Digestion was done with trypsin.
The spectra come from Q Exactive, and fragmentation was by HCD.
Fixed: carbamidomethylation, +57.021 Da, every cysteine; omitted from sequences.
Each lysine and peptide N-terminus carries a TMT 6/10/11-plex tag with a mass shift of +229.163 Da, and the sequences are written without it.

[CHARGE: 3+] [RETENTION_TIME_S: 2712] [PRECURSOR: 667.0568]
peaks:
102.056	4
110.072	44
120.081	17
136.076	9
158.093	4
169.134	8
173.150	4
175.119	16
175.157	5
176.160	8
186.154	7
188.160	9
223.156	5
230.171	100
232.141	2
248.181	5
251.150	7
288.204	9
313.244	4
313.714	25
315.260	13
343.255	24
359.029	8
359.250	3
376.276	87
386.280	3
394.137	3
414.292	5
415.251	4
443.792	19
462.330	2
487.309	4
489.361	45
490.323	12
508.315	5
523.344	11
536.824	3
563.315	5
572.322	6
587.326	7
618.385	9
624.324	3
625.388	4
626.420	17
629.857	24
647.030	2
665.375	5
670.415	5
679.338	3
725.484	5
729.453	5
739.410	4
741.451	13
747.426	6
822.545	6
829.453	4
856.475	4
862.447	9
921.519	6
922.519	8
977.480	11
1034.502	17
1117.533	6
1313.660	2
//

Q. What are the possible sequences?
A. IAKDEGAN[Deamidated]AFFK
Match confidence: very high, 99%

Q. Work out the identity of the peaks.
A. intact tag = 230.171; y1+ = 376.276; b8++ = 629.857; b1+ = 343.255; b4++ = 443.792; imm. F = 120.081; a1+ = 315.260; y4+ = 741.451; y2+ = 523.344; y3+ = 670.415; b5++ = 508.315; b9++ = 665.375; b2+ = 414.292; imm. E = 102.056; y5+ = 856.475; y1-NH3+ = 359.250; b6++ = 536.824; b3++ = 386.280

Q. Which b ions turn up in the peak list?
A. b1, b2, b3, b4, b5, b6, b8 and b9.